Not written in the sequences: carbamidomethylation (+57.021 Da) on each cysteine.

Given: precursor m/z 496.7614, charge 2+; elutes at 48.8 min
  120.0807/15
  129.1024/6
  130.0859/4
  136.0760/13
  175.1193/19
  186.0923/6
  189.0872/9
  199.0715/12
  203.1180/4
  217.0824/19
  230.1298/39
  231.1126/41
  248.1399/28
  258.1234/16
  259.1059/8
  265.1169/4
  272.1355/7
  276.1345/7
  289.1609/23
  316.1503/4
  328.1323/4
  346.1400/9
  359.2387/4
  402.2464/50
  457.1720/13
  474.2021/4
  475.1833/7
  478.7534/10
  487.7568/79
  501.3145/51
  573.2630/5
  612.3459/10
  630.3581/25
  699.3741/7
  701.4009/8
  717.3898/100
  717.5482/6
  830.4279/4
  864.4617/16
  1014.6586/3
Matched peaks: y1 at 175.1193, y2 at 289.1609, y3 at 402.2464, y4 at 501.3145, y5 at 630.3581, y6 at 717.3898, y7 at 864.4617, b2 at 276.1345, y2-NH3 at 272.1355, y5-H2O at 612.3459, y6-H2O at 699.3741, b2-H2O at 258.1234, b2-NH3 at 259.1059, b3-NH3 at 346.1400, b4-H2O at 474.2021, b4-NH3 at 475.1833, b5-H2O at 573.2630, a2 at 248.1399, precursor-H2O^2 at 487.7568, internal-SE-CO at 189.0872, internal-SE-H2O at 199.0715, internal-SE at 217.0824, internal-SEV at 316.1503, immonium F at 120.0807
Putative IDs:
1. QFSEVINR: 0.99
Modified residues: none | Formula: C43H69N13O14 | Calculated mass: 991.5087 Da | Error: -0.4 ppm | Explained intensity: 76% | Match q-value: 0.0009 | Protein match: Phosphoglycerate kinase (BV898_05579, A0A1W0WZE4) | Organism: Hypsibius exemplaris | Neutral mass: 991.508 Da | Stretches of unproven order: none

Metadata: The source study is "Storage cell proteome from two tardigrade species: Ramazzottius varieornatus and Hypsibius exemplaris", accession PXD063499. Species listed for the study: Ramazzottius varieornatus and Hypsibius exemplaris. The sample: material: storage cells; treatment: starved 48 h. The proteins underwent trypsin digestion. Spectra from Orbitrap Exploris 480, fragmentation method HCD.